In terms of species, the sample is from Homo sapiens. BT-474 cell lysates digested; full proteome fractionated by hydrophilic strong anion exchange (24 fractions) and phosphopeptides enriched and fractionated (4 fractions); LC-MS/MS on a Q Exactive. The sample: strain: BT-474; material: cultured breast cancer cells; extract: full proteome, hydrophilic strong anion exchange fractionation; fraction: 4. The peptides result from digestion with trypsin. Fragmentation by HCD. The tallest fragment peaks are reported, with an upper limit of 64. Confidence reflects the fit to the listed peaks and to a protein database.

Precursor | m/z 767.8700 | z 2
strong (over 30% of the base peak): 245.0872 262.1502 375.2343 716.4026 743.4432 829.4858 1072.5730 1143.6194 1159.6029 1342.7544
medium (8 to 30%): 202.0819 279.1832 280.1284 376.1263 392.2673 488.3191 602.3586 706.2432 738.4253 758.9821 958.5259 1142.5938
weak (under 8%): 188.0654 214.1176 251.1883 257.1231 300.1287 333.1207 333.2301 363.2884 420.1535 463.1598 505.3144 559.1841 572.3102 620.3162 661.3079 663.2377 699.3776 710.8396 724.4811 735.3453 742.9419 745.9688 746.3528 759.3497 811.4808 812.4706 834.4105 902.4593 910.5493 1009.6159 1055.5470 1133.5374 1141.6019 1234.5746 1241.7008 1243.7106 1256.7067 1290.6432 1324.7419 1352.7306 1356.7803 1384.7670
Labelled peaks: y2 at 262.1502 | y3 at 375.2343 | y4 at 488.3191 | y5 at 602.3586 | y6 at 716.4026 | y7 at 829.4858 | y8 at 958.5259 | y9 at 1072.5730 | y10 at 1159.6029 | y11 at 1290.6432 | b2 at 188.0654 | b3 at 245.0872 | b4 at 376.1263 | b5 at 463.1598 | b7 at 706.2432 | y6-NH3 at 699.3776 | y7-H2O at 811.4808 | y9-NH3 at 1055.5470 | y10-H2O at 1141.6019 | precursor-NH3²⁺ at 759.3497 | SN internal at 202.0819 | MSN internal at 333.1207
Proposed peptides: {"(+43.01)-SGGMSNELNNIISR": "confident"}
Calculated monoisotopic mass: 1533.7206 Da
Error: +3.2 ppm
Intensity explained: 50%
Protein match: ATP-citrate synthase (ACLY, P53396)
Residues: 663-676
Taxon: Homo sapiens
Observed mass: 1533.725 Da
Stretches of unproven order: S1-G2, S13-R14